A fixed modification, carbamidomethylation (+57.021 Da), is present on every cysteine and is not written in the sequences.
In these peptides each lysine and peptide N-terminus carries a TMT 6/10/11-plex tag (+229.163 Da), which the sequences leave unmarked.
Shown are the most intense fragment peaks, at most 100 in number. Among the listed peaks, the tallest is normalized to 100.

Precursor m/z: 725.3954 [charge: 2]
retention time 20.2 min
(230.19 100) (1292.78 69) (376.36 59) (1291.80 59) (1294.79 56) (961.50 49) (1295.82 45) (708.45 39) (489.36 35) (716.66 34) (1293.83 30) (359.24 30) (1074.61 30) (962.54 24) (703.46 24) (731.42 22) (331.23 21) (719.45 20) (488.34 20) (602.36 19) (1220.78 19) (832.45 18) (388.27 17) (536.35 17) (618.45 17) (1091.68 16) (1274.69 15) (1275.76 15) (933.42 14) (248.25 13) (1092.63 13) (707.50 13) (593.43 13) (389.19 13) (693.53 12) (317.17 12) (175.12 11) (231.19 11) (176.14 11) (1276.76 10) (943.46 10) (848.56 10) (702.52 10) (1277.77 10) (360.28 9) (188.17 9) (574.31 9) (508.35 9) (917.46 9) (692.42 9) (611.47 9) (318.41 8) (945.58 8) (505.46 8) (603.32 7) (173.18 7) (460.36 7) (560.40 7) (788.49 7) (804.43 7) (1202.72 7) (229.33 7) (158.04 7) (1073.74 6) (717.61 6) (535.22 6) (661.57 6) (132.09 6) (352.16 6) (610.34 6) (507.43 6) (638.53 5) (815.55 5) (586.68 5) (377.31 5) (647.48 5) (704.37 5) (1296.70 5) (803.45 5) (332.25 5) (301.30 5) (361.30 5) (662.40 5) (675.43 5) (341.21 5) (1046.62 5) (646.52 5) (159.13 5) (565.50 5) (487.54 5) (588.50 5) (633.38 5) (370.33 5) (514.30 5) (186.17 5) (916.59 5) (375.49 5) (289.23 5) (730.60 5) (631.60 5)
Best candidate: EENETEIK
Estimated confidence: near certain, 99%
Formula: C56[13C]8H106N12[15N]2O23
Calculated monoisotopic mass: 1448.7764 Da
Precursor error: -0.1 ppm
Matched intensity: 34%
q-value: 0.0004
Taxon: Homo sapiens
Measured neutral mass: 1448.776 Da
Peak identities: 331.23 = a1, 359.24 = b1, 360.28 = b1 isotope, 376.36 = y1, 377.31 = y1 isotope, 460.36 = a2, 488.34 = b2, 489.36 = y2, 574.31 = a3, 602.36 = b3, 603.32 = b3 isotope, 618.45 = y3, 702.52 = y4-NH3, 716.66 = precursor-H2O^2, 719.45 = y4, 731.42 = b4, 804.43 = a5, 815.55 = b5-NH3, 832.45 = b5, 848.56 = y5, 943.46 = b6-H2O, 945.58 = y6-NH3, 961.50 = b6, 1046.62 = a7, 1074.61 = b7, 1091.68 = y7, 1092.63 = y7 isotope

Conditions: organism=Homo sapiens. Digestion was done with trypsin. The spectra come from Orbitrap Fusion, and fragmentation was by HCD. Fragment masses are of low resolution, good to about 0.5 m/z.